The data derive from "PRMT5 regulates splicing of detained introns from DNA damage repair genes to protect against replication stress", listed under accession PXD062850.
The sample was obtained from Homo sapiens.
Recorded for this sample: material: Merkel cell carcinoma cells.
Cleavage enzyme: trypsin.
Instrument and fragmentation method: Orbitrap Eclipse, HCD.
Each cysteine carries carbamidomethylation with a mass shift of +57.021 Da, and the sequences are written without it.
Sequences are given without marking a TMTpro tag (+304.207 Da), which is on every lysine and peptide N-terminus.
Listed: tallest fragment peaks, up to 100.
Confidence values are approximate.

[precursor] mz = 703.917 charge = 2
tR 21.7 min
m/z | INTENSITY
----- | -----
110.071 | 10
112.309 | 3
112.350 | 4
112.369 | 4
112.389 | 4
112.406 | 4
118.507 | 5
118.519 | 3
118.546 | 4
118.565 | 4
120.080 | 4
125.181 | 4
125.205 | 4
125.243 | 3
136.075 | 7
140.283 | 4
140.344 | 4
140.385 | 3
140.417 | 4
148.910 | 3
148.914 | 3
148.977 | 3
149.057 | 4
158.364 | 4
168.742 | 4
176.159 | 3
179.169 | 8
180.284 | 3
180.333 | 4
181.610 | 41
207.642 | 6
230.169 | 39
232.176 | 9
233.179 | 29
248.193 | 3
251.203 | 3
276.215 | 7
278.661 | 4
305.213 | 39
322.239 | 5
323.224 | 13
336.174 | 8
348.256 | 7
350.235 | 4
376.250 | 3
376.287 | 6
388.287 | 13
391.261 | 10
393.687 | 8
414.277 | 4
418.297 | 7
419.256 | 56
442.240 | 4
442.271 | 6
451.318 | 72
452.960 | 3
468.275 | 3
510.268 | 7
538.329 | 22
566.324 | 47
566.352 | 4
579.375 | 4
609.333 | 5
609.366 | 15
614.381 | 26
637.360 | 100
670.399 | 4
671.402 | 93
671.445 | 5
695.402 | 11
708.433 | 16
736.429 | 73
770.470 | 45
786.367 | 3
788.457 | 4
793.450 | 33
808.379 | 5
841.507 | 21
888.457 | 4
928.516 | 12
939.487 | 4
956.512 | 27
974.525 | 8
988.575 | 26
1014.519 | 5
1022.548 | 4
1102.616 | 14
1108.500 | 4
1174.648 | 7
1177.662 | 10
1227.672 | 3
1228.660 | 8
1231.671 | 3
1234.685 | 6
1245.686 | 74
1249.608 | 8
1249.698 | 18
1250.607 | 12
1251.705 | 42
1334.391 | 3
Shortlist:
  NFAVGYK (prob. 99%)
Molecular formula: C54[13C]14H105N11[15N]4O16 | Backbone bonds with an ion: 6 of 6 | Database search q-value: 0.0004 | Taxon: Homo sapiens | Peptide ends: one end was not made by the enzyme | Order not shown by the fragments: none
Annotation: 451.318 -> y1; 614.381 -> y2; 671.402 -> y3; 770.470 -> y4; 841.507 -> y5; 988.575 -> y6; 419.256 -> b1; 566.324 -> b2; 637.360 -> b3; 736.429 -> b4; 793.450 -> b5; 956.512 -> b6; 939.487 -> b6-NH3; 391.261 -> a1; 538.329 -> a2; 609.366 -> a3; 708.433 -> a4; 928.516 -> a6; 695.402 -> precursor-NH3++; 120.080 -> imm. F; 136.075 -> imm. Y; 305.213 -> whole tag